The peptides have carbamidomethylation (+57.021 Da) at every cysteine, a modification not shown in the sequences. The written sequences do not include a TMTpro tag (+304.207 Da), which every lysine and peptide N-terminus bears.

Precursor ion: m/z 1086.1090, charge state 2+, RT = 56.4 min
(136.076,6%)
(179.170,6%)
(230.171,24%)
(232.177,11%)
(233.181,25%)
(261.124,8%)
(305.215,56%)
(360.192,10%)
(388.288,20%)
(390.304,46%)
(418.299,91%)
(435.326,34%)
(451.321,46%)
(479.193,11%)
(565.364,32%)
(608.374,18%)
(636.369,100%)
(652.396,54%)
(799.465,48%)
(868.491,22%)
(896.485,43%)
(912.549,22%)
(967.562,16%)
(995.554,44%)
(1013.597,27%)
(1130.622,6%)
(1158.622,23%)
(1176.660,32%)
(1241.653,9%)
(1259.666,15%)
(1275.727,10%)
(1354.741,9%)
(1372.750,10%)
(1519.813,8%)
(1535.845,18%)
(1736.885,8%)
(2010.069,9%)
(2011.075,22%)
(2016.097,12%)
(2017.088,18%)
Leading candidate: IW(+31.99)PYVYTLFSNK (prob. 0.90)
Molecular formula: C93[13C]14H157N17[15N]4O26; Monoisotopic mass: 2170.1960 Da; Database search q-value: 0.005; Protein match: Adenylate kinase 4, mitochondrial (AK4, P27144); Residues: 202-213; Taxon: Homo sapiens; Observed mass: 2170.203 Da; Residues the ladder does not order: P3-Y4
Identified fragments: 136.076 [imm. Y] | 261.124 [internal-PY] | 305.215 [intact tag] | 360.192 [internal-PYV] | 390.304 [a1] | 418.299 [b1] | 451.321 [y1] | 479.193 [internal-W(+31.99)PY] | 565.364 [y2] | 608.374 [a2] | 636.369 [b2] | 652.396 [y3] | 799.465 [y4] | 868.491 [a4] | 896.485 [b4] | 912.549 [y5] | 967.562 [a5] | 995.554 [b5] | 1013.597 [y6] | 1130.622 [a6] | 1158.622 [b6] | 1176.660 [y7] | 1241.653 [b7-H2O] | 1259.666 [b7] | 1275.727 [y8] | 1354.741 [b8-H2O] | 1372.750 [b8] | 1519.813 [b9] | 1535.845 [y10] | 1736.885 [y11-NH3]

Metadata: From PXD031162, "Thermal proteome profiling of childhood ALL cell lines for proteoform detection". The sample analysed here came from Homo sapiens. Peptides were generated by digestion with trypsin. Mass spectrometer: Q Exactive HF. Fragmentation method: HCD.